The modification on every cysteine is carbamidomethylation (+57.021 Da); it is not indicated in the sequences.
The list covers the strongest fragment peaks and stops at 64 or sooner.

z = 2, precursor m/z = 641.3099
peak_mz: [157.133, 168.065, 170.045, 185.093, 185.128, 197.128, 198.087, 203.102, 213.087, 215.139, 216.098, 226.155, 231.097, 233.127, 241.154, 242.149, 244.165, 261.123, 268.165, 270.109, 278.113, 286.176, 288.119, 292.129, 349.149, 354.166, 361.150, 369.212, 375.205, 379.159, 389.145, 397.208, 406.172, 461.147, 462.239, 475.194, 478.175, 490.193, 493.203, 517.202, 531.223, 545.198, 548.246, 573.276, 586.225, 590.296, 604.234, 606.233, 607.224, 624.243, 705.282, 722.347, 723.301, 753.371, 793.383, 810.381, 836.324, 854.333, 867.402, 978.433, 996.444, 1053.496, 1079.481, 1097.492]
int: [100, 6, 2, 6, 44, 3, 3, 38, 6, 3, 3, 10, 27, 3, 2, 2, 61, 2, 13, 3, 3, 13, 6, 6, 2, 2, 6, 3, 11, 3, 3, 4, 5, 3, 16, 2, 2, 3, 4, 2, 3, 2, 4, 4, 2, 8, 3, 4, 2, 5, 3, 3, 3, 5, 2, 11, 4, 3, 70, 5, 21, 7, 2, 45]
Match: AITEGGYQSMPK (confidence 99%)
PTMs: none; Molecular formula: C55H88N14O19S; Theoretical neutral mass: 1280.6071 Da; Error: -1.4 ppm; Explained intensity: 83%; Taxon: Ruegeria pomeroyi; Order not fixed by the main ion series: A1-I2, G6-Y7, P11-K12
Labelled peaks: 157.13 = a2, 185.13 = b2, 197.13 = internal IT-H2O, 198.09 = internal QS-H2O, 203.10 = internal TE-CO, 213.09 = internal TE-H2O, 215.14 = internal IT, 216.10 = internal QS, 226.16 = y2-H2O, 231.10 = internal TE, 244.17 = y2, 268.17 = b3-H2O, 270.11 = internal TEG-H2O, 278.11 = internal GGY, 286.18 = b3, 288.12 = internal TEG, 292.13 = internal YQ, 349.15 = internal GYQ, 361.15 = internal YQS-H2O, 375.21 = y3, 379.16 = internal YQS, 397.21 = b4-H2O, 406.17 = internal GGYQ, 462.24 = y4, 590.30 = y5, 810.38 = y7, 867.40 = y8, 978.43 = y9-H2O, 996.44 = y9, 1079.48 = y10-H2O, 1097.49 = y10

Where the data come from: Species in the dataset: Alteromonas macleodii and Ruegeria pomeroyi DSS-3. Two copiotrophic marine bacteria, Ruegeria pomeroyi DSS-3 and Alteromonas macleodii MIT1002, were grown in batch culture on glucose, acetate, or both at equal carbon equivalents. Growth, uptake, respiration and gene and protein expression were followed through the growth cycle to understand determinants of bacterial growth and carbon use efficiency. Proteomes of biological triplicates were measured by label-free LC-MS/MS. Sample conditions: strain: DSS-3; material: cells; medium: acetate. Cleaved with trypsin. Acquisition instrument: Orbitrap Fusion.